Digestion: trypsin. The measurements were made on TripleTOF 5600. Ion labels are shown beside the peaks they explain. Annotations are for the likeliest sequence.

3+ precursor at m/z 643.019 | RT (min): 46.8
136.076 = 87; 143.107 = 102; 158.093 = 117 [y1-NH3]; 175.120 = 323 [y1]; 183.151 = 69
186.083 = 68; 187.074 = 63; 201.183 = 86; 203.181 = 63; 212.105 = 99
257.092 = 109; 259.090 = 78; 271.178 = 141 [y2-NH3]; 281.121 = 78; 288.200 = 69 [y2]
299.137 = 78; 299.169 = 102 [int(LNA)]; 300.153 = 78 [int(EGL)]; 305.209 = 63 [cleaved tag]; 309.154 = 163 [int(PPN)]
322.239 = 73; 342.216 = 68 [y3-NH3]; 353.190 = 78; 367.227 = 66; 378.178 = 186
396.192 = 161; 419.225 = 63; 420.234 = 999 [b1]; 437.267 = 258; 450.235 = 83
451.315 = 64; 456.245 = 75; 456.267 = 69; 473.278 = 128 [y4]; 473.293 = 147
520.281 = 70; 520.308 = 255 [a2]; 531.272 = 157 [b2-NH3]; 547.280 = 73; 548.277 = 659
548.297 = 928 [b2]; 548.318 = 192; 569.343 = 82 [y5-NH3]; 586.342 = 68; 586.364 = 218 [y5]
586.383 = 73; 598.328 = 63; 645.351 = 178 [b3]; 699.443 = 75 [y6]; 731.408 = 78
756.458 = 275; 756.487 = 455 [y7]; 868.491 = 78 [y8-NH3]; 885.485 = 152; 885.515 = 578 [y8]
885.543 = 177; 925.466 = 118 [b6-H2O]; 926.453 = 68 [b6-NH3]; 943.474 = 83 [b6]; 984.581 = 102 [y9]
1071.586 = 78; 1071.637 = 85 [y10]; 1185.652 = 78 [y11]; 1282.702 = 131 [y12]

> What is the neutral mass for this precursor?
1926.035 Da. Working: subtract the proton mass 1.00728 from the m/z, then multiply by 3.

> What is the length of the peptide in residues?
15 amino acid residues.

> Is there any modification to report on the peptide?
Yes, this peptide carries an iTRAQ 8-plex tag on the N-terminus.

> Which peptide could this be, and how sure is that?
(itraq8)-DQPPNSVEGLLNALR, secure

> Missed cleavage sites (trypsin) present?
No missed sites.

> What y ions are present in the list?
y1, y2, y4, y5, y6, y7, y8, y9, y10, y11 and y12.